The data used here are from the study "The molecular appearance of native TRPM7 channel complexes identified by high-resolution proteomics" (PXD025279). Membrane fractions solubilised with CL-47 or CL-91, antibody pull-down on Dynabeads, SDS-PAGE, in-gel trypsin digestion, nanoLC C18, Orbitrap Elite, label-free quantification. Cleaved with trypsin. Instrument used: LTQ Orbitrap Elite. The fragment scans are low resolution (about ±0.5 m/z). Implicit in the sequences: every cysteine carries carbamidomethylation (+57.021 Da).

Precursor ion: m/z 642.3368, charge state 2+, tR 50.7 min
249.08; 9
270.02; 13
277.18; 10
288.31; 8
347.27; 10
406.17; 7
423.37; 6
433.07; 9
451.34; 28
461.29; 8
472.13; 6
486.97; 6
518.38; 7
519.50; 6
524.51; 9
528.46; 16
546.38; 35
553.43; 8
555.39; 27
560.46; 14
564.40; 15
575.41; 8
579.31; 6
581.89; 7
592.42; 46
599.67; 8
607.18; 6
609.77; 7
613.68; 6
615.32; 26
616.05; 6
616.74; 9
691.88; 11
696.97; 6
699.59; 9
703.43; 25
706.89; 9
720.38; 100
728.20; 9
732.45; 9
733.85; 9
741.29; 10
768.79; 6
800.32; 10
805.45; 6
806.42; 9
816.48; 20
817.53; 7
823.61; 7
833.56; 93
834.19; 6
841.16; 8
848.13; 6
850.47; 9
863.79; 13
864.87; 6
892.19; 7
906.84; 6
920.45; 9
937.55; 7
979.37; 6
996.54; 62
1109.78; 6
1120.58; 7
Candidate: SSIYLQMNSLK, 0.99
Chemical formula: C56H94N14O18S | Calculated monoisotopic mass: 1282.6591 Da | Precursor error: -0.1 ppm | Backbone bonds with an ion: 7 of 10 | From protein: Ig-like domain-containing protein (ENSRNOG00000071091, A0A8I6GLJ8) | Position in protein: 79-89 | Taxon: Rattus norvegicus | Residues whose order the peaks leave open: S9-K11
What each peak is: y6 = 720.38 | y7 = 833.56 | y8 = 996.54 | y5 = 592.42 | b5-H2O = 546.38 | b4 = 451.34 | y9²⁺ = 555.39 | y6-NH3 = 703.43 | y7-NH3 = 816.48 | b5 = 564.40 | y3 = 347.27 | b7-NH3 = 806.42 | b8-NH3 = 920.45 | b3 = 288.31 | y4 = 461.29 | y5-NH3 = 575.41 | b7 = 823.61 | b10-NH3 = 1120.58 | b8 = 937.55 | y7-NH3 M+1 = 817.53 | a4 = 423.37 | b7-H2O = 805.45 | y9 = 1109.78